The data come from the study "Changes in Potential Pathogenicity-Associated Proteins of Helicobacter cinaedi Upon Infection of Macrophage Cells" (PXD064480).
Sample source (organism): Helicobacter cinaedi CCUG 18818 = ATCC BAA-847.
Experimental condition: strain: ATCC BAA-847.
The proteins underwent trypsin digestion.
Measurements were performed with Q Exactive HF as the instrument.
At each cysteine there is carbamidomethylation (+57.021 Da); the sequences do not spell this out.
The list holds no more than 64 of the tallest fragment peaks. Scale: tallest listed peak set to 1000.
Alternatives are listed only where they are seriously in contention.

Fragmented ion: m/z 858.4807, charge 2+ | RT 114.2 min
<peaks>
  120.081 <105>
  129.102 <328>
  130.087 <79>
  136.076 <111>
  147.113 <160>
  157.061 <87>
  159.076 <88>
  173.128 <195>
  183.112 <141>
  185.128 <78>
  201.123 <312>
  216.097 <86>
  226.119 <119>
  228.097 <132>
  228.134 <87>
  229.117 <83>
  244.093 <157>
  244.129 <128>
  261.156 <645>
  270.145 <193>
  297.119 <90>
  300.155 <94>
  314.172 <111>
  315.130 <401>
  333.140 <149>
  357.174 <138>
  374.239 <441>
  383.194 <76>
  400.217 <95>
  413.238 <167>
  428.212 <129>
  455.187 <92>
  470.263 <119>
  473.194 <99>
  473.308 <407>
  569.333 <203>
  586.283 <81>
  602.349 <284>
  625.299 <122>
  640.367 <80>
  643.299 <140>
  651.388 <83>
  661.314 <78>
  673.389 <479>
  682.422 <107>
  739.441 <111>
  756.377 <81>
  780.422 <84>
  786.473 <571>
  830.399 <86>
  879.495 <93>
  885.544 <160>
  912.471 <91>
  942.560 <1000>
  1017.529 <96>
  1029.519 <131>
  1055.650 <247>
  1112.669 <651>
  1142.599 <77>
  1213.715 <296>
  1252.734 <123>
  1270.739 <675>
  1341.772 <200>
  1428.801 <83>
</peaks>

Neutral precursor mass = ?
In daltons, 1714.947, from (m/z − 1.00728) × 2.

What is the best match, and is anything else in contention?
#1 ISSSAGTGLGVLAEVINK, probability 0.99

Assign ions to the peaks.
* 942.560 = y9+
* 1270.739 = y13+
* 1112.669 = y11+
* 261.156 = y2+
* 786.473 = y7+
* 673.389 = y6+
* 374.239 = y3+
* 473.308 = y4+
* 129.102 = y1-H2O+
* 201.123 = b2+
* 1213.715 = y12+
* 602.349 = y5+
* 1055.650 = y10+
* 1341.772 = y14+
* 173.128 = a2+
* 270.145 = b3-H2O+
* 413.238 = internal VLAE
* 147.113 = y1+
* 885.544 = y8+
* 333.140 = internal SSSA
* 183.112 = b2-H2O+
* 643.299 = b8-H2O+
* 357.174 = b4-H2O+
* 428.212 = b5-H2O+
* 244.129 = y2-NH3+
* 1252.734 = y13-H2O+
* 314.172 = internal LAE
* 300.155 = internal AEV
* 912.471 = b11-H2O+
* 159.076 = internal SA
* 228.134 = internal IN
* 216.097 = internal SAG
* 1428.801 = y15+
* 229.117 = internal EV
* 586.283 = b7-H2O+
* 130.087 = y1-NH3+
* 185.128 = internal LA
* 661.314 = b8+

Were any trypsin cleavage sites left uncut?
None.

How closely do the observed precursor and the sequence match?
The theoretical m/z is 858.4805, which gives an error of +0.2 ppm.